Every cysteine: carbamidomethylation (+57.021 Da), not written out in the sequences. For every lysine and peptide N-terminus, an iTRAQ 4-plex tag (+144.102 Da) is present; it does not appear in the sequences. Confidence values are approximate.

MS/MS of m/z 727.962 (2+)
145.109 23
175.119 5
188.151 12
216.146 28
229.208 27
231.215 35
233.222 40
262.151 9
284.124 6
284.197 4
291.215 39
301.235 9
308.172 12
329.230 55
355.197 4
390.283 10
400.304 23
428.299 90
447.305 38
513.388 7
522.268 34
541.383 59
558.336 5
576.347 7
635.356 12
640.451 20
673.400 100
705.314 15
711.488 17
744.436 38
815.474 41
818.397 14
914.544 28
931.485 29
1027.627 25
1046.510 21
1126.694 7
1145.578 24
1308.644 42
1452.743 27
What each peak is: 291.215 is y1 | 390.283 is y2 | 447.305 is y3 | 576.347 is y4 | 673.400 is y5 | 744.436 is y6 | 815.474 is y7 | 914.544 is y8 | 1027.627 is y9 | 1126.694 is y10 | 216.146 is b1 | 329.230 is b2 | 428.299 is b3 | 541.383 is b4 | 640.451 is b5 | 711.488 is b6 | 558.336 is y4-H2O | 188.151 is a1 | 301.235 is a2 | 400.304 is a3 | 513.388 is a4 | 284.124 is PEG internal | 284.197 is LVA internal | 145.109 is cleaved tag
Putative peptide: ALVLVAAPEGVK (0.99)
Chemical formula: C62[13C]6H119N15[15N]2O17 | Theoretical neutral mass: 1453.9112 Da | Explained intensity: 66% | Protein match: Uracil phosphoribosyltransferase (upp, Q5F9P0) | Location: 156-167 | Species: Neisseria gonorrhoeae | Measured neutral mass: 1453.909 Da
Likely interfering peptide: YVDLIANEESR [z=2] - 175.119 is y1 | 262.151 is y2 | 522.268 is b3 | 635.356 is b4 | 705.314 is y6 | 818.397 is y7 | 931.485 is y8 | 1046.510 is y9 | 1145.578 is y10

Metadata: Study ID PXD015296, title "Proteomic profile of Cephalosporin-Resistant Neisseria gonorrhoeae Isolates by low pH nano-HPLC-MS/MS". Organism(s): Neisseria gonorrhoeae. Digestion was done with trypsin. Acquisition was done on Q Exactive.